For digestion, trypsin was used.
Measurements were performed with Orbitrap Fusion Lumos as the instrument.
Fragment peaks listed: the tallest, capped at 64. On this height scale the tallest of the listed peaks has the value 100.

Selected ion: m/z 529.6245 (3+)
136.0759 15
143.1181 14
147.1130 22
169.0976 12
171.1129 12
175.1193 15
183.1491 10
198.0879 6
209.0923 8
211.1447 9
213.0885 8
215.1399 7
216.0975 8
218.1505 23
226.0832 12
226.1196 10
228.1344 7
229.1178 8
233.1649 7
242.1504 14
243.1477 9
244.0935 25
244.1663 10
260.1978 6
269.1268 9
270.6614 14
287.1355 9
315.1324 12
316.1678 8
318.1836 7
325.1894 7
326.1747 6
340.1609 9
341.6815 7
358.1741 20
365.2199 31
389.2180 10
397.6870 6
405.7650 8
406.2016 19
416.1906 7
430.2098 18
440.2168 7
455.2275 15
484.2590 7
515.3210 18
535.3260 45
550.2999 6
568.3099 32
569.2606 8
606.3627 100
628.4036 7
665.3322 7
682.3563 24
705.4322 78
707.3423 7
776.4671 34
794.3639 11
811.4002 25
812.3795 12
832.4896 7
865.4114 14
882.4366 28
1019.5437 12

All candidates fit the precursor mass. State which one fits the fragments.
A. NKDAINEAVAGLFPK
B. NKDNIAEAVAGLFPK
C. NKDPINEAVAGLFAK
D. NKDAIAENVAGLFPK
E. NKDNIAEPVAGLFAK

Answer: C
Matching the b and y ions to the spectrum gives 4 for A, 4 for B, 17 for C, 4 for D and 9 for E.

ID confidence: confident, 99%
Identified fragments:
- 143.1181: int(AV-CO)
- 147.1130: y1
- 171.1129: int(AV)
- 183.1491: int(PI-CO)
- 211.1447: int(PI)
- 213.0885: int(DP)
- 216.0975: int(NE-CO)
- 218.1505: y2
- 226.0832: int(NE-H2O)
- 226.1196: b2-NH3
- 228.1344: int(IN)
- 242.1504: int(AVA)
- 243.1477: b2
- 244.0935: int(NE)
- 315.1324: int(NEA)
- 318.1836: int(GLF)
- 325.1894: int(PIN)
- 326.1747: int(DPI)
- 340.1609: b3-H2O
- 341.6815: b6(2+)
- 358.1741: b3
- 365.2199: y3
- 389.2180: int(AGLF)
- 397.6870: b7-NH3(2+)
- 406.2016: b7(2+)
- 440.2168: int(DPIN)
- 455.2275: b4
- 535.3260: y5
- 550.2999: b5-H2O
- 568.3099: b5
- 606.3627: y6
- 665.3322: b6-NH3
- 682.3563: b6
- 705.4322: y7
- 776.4671: y8
- 794.3639: b7-NH3
- 811.4002: b7
- 865.4114: b8-NH3
- 882.4366: b8
- 1019.5437: y10